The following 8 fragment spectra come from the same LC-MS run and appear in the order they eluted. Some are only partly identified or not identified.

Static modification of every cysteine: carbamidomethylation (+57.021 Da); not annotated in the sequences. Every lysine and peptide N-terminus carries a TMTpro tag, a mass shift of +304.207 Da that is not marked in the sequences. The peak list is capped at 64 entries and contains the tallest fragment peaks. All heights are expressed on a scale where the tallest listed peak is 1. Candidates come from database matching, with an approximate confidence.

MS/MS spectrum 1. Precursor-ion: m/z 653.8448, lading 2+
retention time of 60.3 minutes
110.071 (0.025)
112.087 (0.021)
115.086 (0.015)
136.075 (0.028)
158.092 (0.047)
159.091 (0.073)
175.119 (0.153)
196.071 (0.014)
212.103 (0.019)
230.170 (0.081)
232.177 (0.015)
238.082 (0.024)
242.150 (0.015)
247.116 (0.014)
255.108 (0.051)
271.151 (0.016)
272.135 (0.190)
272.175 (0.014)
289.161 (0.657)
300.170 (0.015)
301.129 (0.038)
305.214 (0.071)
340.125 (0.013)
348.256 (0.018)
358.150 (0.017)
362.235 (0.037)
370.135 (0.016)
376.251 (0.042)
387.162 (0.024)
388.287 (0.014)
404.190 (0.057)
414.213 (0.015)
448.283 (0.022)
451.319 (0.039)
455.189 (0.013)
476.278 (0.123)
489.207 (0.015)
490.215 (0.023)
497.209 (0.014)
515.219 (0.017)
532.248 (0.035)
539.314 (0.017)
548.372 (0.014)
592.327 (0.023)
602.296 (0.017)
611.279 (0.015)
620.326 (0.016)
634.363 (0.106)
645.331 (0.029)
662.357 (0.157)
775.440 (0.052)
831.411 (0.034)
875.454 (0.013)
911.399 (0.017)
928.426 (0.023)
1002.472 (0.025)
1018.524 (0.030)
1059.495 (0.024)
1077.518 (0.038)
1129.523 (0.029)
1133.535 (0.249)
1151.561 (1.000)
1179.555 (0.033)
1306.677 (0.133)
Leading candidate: GNWLQDNR, confident, 99%
Fragment annotation: y2 at 289.16 | y2-NH3 at 272.14 | b3 at 662.36 | y1 at 175.12 | precursor at 1306.68 | b2 at 476.28 | a3 at 634.36 | W immonium at 159.09 | whole tag at 305.21 | y3 at 404.19 | b4 at 775.44 | y1-NH3 at 158.09 | internal NW at 301.13 | b1 at 362.24 | y4 at 532.25 | y6 at 831.41 | b6 at 1018.52 | y5 at 645.33 | y3-NH3 at 387.16 | y7-NH3 at 928.43 | a2 at 448.28 | R-NH3 immonium at 112.09 | y4-NH3 at 515.22 | y2-H2O at 271.15 | internal LQ at 242.15 | internal NWL at 414.21 | internal WL at 300.17 | internal WL-CO at 272.18

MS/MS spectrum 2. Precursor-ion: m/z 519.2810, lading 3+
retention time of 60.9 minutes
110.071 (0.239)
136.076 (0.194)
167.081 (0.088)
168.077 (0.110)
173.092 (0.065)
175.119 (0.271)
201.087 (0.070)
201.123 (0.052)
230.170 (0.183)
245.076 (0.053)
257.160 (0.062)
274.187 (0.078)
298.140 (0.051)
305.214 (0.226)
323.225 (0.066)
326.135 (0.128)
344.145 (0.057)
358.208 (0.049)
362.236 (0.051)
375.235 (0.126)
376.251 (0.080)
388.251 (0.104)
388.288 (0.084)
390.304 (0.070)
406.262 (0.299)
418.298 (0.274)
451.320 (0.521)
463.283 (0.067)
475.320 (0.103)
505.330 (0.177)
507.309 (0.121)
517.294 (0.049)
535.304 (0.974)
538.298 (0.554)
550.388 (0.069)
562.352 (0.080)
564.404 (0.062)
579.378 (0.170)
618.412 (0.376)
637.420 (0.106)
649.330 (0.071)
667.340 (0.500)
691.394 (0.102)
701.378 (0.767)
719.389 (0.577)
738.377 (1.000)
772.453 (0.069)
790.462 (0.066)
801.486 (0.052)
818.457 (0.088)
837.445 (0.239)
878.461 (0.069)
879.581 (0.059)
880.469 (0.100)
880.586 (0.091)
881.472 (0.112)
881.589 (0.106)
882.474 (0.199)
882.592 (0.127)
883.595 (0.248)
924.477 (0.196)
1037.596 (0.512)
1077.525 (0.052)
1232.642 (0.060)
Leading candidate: TEPSVAEYTVR, confident, 99%
Fragment annotation: y6 at 738.38 | b2 at 535.30 | b4-H2O at 701.38 | b4 at 719.39 | y4 at 538.30 | y5 at 667.34 | b1 at 406.26 | y1 at 175.12 | y7 at 837.45 | whole tag at 305.21 | y8 at 924.48 | Y immonium at 136.08 | y3 at 375.24 | a2 at 507.31 | a4 at 691.39 | b5 at 818.46 | y2 at 274.19 | y5-H2O at 649.33 | internal AE at 201.09 | a5 at 790.46 | internal AE-CO at 173.09 | y2-NH3 at 257.16 | internal TV at 201.12 | y3-NH3 at 358.21 | b2-H2O at 517.29

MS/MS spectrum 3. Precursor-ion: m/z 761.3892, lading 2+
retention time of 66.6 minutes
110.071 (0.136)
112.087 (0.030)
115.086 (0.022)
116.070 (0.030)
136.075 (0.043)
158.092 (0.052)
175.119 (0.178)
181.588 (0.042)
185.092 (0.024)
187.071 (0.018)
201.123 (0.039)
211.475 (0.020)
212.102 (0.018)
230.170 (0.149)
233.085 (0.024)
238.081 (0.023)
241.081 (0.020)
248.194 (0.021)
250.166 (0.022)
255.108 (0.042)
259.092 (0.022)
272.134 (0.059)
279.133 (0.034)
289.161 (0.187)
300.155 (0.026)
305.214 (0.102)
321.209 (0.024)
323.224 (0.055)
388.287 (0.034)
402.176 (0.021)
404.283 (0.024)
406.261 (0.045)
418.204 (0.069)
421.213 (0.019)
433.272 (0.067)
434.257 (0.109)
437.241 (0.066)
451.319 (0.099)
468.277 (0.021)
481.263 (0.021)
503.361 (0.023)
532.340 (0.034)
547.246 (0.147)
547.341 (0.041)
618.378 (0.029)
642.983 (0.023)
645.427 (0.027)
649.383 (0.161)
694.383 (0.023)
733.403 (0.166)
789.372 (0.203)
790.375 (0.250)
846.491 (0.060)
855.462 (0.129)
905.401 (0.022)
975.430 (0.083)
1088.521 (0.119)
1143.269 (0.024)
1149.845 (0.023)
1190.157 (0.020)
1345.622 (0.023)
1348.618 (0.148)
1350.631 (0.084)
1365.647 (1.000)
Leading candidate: ELADLEEENR, confident, 99%
Fragment annotation: y6 at 789.37 | y2 at 289.16 | y1 at 175.12 | b4 at 733.40 | y4 at 547.25 | y9 at 1088.52 | b1 at 434.26 | whole tag at 305.21 | y8 at 975.43 | y3 at 418.20 | b5 at 846.49 | y2-NH3 at 272.13 | y1-NH3 at 158.09 | a1 at 406.26 | b2 at 547.34 | R-NH3 immonium at 112.09 | b3 at 618.38 | internal LAD at 300.16

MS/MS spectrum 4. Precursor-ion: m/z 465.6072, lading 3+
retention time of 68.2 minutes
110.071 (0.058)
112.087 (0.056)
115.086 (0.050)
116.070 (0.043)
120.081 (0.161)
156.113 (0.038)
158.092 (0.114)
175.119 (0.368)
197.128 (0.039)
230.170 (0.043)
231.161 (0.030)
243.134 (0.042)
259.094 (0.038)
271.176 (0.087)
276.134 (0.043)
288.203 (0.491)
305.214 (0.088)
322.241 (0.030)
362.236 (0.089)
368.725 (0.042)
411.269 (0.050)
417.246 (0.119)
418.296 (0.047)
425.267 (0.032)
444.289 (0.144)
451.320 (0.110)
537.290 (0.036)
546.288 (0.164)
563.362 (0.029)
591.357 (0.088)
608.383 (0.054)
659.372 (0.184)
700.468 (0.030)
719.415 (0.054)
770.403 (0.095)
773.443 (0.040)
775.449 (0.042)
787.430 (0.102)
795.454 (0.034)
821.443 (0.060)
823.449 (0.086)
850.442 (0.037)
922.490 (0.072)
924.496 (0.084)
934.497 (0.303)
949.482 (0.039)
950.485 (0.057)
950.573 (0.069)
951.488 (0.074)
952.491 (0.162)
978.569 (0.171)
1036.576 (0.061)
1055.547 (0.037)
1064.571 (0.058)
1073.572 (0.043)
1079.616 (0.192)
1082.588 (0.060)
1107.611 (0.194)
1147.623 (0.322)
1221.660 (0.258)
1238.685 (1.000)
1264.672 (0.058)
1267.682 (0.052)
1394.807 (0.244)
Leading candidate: RFQLEELR, confident, 99%
Fragment annotation: y2 at 288.20 | y1 at 175.12 | y7 at 934.50 | precursor at 1394.81 | b6 at 1107.61 | a6 at 1079.62 | y5 at 659.37 | b5 at 978.57 | y4 at 546.29 | F immonium at 120.08 | y3 at 417.25 | y1-NH3 at 158.09 | y6 at 787.43 | y6-NH3 at 770.40 | whole tag at 305.21 | b2-NH3 at 591.36 | y2-NH3 at 271.18 | a5 at 950.57 | R-NH3 immonium at 112.09 | b3-NH3 at 719.42 | b2 at 608.38 | b3++ at 368.73 | b4++ at 425.27 | b1++ at 231.16

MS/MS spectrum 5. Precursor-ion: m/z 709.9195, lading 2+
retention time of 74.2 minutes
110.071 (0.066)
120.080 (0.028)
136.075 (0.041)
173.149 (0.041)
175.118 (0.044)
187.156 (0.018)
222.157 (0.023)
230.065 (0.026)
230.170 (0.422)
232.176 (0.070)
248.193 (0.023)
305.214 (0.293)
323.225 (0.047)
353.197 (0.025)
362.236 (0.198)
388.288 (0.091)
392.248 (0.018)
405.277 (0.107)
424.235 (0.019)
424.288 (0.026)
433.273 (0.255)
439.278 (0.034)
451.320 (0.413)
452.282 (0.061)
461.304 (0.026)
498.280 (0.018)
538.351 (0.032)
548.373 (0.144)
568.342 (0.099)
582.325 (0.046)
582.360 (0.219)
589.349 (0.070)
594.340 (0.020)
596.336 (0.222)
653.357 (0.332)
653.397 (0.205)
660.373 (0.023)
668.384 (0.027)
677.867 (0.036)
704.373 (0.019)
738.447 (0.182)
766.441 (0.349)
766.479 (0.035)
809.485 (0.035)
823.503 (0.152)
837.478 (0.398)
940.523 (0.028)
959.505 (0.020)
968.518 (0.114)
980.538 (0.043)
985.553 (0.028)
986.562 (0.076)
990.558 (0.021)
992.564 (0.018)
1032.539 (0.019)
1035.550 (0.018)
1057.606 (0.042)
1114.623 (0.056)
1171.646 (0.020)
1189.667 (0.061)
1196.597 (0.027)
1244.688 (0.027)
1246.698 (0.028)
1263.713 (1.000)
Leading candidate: GAYGLAMK, confident, 99%
Fragment annotation: y1 at 451.32 | b6 at 837.48 | b5 at 766.44 | b4 at 653.36 | whole tag at 305.21 | b2 at 433.27 | b3 at 596.34 | y2 at 582.36 | y3 at 653.40 | b1 at 362.24 | a5 at 738.45 | y5 at 823.50 | b7 at 968.52 | a2 at 405.28 | a3 at 568.34 | y6 at 986.56 | y7 at 1057.61 | Y immonium at 136.08 | y4 at 766.48 | a6 at 809.49 | a7 at 940.52

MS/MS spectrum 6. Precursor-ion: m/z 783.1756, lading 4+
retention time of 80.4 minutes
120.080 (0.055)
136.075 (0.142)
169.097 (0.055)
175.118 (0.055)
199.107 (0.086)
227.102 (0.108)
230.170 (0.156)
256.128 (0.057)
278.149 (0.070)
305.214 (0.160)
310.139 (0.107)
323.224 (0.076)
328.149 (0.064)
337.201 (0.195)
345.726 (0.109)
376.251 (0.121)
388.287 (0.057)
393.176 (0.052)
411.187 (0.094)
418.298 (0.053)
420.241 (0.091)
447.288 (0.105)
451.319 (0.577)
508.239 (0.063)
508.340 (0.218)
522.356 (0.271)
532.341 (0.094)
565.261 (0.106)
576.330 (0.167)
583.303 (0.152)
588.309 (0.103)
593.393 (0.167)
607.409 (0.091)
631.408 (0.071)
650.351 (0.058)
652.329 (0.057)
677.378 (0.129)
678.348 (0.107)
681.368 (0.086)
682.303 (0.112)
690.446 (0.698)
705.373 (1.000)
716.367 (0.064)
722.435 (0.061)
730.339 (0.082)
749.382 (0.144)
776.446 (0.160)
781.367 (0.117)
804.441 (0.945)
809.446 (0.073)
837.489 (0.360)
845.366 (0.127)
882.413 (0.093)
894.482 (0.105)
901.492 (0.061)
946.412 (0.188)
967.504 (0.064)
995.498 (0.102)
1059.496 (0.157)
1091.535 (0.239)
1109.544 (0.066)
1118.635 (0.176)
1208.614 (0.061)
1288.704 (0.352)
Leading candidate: AAEEVPPPSEGLASTATVPETTPAAK, probable, 90%
Fragment annotation: b4 at 705.37 | b5 at 804.44 | y4 at 690.45 | y1 at 451.32 | y2 at 522.36 | y8 at 1118.64 | b3 at 576.33 | y3 at 593.39 | whole tag at 305.21 | a5 at 776.45 | a4 at 677.38 | b1 at 376.25 | y4++ at 345.73 | internal PE at 227.10 | internal PET-H2O at 310.14 | internal PPPSEG at 565.26 | b2 at 447.29 | internal PPSE at 411.19 | internal TP at 199.11 | internal PET at 328.15 | internal PPPSE at 508.24 | b6 at 901.49 | internal PA at 169.10

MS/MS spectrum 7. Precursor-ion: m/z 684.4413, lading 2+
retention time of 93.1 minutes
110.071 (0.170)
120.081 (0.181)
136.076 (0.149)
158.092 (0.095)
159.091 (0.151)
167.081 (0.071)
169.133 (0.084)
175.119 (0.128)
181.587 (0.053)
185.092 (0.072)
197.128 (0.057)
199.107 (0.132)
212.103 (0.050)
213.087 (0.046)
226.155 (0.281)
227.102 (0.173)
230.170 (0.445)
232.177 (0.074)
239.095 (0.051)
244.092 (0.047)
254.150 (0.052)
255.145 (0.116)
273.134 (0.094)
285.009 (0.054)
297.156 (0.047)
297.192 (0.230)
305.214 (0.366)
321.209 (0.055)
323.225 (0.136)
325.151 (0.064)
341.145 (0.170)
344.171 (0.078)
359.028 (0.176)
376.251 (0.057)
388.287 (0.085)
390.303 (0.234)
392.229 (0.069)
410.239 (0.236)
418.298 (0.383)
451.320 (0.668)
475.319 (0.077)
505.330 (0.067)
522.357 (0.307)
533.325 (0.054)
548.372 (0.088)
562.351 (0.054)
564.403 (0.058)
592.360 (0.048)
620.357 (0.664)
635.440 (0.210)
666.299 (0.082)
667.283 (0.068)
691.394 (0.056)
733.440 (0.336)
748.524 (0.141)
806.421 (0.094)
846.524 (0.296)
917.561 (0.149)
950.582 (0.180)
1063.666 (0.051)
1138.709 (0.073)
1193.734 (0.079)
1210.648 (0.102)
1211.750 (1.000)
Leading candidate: ISDILAK, possible, 45%; alternatively ISDLLAK, possible, 45%; alternatively LSDLIAK, unlikely, 5%
Leucine and isoleucine cannot be told apart here.
Fragment annotation, taking the likeliest candidate: y1 at 451.32 | b3 at 620.36 | b1 at 418.30 | whole tag at 305.21 | b4 at 733.44 | y2 at 522.36 | b5 at 846.52 | a1 at 390.30 | y3 at 635.44 | y6 at 950.58 | b6 at 917.56 | y4 at 748.52 | b2 at 505.33 | a3 at 592.36

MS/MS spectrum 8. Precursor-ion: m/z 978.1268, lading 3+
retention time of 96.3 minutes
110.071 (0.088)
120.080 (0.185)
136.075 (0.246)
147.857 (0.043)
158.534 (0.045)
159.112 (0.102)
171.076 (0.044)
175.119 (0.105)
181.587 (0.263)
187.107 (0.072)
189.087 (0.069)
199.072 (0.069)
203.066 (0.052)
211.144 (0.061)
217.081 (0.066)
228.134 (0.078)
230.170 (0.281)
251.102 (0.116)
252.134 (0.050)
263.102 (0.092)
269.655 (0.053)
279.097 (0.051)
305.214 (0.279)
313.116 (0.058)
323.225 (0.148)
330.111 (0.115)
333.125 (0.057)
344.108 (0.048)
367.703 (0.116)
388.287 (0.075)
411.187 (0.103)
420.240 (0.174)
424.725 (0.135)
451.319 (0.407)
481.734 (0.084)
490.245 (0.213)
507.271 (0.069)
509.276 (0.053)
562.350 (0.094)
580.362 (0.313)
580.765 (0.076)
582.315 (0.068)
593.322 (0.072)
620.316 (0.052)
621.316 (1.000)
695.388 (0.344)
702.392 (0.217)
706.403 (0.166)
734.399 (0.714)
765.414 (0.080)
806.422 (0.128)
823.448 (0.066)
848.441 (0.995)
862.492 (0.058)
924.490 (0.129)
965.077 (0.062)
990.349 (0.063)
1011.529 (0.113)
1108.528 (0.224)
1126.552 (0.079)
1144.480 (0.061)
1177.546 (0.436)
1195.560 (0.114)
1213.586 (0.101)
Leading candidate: DSNINMESVFDYSDSTQDEK, confident, 99%
Fragment annotation: b3 at 621.32 | b5 at 848.44 | b4 at 734.40 | b8-H2O at 1177.55 | y1 at 451.32 | y3 at 695.39 | y2 at 580.36 | whole tag at 305.21 | Y immonium at 136.08 | b7 at 1108.53 | F immonium at 120.08 | b1 at 420.24 | a4 at 706.40 | y5 at 924.49 | y4-NH3 at 806.42 | internal YS at 251.10 | b8 at 1195.56 | y6 at 1011.53 | internal SV-CO at 159.11 | y8 at 1213.59 | y2-H2O at 562.35 | internal FD at 263.10 | y7 at 1126.55 | internal NI at 228.13 | internal SV at 187.11 | a3 at 593.32 | internal ES-H2O at 199.07 | internal ST at 189.09 | b2 at 507.27 | internal ES at 217.08 | y4 at 823.45 | internal SD at 203.07 | internal DY at 279.10 | internal ST-H2O at 171.08

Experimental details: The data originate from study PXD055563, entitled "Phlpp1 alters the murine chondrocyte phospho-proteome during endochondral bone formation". In terms of species, the sample is from Mus musculus. Proteins were subjected to digestion with trypsin. Instrument for these spectra: Orbitrap Fusion Lumos.